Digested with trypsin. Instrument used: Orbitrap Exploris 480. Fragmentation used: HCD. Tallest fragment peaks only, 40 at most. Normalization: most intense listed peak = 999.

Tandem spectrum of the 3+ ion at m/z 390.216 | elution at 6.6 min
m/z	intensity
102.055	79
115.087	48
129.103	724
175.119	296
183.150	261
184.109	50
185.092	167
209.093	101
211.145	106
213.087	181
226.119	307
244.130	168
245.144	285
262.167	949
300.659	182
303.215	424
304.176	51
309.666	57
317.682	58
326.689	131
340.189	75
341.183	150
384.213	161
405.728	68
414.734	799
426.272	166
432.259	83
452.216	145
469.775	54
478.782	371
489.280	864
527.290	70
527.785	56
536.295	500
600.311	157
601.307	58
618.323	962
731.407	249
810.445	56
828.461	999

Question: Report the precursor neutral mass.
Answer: With 1.00728 as the proton mass, (m/z − 1.00728) × 3 = 1167.626 Da.

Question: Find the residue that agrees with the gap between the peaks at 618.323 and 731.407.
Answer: The observed gap, 113.084, agrees with the residue mass of leucine or isoleucine (L/I), 113.084.

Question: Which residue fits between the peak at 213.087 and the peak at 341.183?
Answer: The match is lysine (K): gap 128.096, residue mass 128.095.

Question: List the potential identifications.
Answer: PDKPIEGEKR (confidence 0.99)

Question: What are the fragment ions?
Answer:
immonium E: 102.055
y1: 175.119
int. PI-CO: 183.150
a2: 185.092
int. PI: 211.145
b2: 213.087
int. DK: 244.130
y4++: 245.144
y5-H2O++: 300.659
y2: 303.215
y5++: 309.666
int. PIE: 340.189
b3: 341.183
precursor-H2O+++: 384.213
y7-H2O++: 405.728
y7++: 414.734
y3: 432.259
y8-H2O++: 469.775
y8++: 478.782
y4: 489.280
y9-H2O++: 527.290
y9-NH3++: 527.785
y9++: 536.295
y5-H2O: 600.311
y5: 618.323
y6: 731.407
y7-H2O: 810.445
y7: 828.461

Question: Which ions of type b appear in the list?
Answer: b2 and b3.

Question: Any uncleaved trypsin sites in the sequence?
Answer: Count: 1. Location: after K9.